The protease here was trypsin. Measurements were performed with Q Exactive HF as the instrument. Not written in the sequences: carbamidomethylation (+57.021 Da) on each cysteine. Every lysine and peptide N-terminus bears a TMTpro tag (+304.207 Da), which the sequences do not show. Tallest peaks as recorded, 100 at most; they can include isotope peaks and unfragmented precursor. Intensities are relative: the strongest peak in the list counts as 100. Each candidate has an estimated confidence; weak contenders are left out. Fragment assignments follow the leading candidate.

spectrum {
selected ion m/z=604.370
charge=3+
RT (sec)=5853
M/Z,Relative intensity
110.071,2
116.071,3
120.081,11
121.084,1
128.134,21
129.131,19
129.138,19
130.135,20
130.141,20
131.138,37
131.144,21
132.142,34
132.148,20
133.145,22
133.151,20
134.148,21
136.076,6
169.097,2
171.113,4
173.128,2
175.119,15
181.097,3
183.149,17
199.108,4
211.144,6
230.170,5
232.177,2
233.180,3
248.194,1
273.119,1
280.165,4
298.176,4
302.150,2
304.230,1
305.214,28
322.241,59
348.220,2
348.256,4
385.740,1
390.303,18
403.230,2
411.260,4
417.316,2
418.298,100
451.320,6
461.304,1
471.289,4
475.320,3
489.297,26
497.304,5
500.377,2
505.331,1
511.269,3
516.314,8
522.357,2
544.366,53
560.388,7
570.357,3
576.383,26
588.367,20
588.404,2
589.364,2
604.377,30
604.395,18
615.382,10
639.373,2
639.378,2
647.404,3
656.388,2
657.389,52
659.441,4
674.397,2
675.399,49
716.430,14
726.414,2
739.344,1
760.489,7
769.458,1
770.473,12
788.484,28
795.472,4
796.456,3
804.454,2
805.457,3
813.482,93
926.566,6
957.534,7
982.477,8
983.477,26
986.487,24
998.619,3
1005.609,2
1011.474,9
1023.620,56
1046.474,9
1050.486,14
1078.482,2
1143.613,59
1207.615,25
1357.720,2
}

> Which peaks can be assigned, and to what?
128.134 = reporter, 129.131 = reporter, 129.138 = reporter, 130.135 = reporter, 130.141 = reporter, 131.138 = reporter, 131.144 = reporter, 132.142 = reporter, 132.148 = reporter, 133.145 = reporter, 133.151 = reporter, 134.148 = reporter, 175.119 = y1, 273.119 = y2-NH3, 280.165 = internal SLP-H2O, 298.176 = internal SLP, 305.214 = whole tag, 403.230 = y3, 411.260 = internal SLPL, 461.304 = a2, 471.289 = b2-H2O, 489.297 = b2, 516.314 = y4, 570.357 = b3-H2O, 588.367 = b3, 615.382 = y5, 639.373 = internal PTVLLD, 647.404 = a4, 657.389 = b4-H2O, 675.399 = b4, 716.430 = y6, 760.489 = a5, 770.473 = b5-H2O, 788.484 = b5, 795.472 = y7-H2O, 796.456 = y7-NH3, 813.482 = y7, 926.566 = y8, 998.619 = b7, 1005.609 = y9-H2O, 1023.620 = y9

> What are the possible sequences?
PSVSLPLPTVLLDR (0.99)

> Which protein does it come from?
Dmx-like 2 (Dmxl2, F1M3W5), residues 480 to 493 (shared; other genes: 1).

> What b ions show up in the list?
b2, b3, b4, b5 and b7.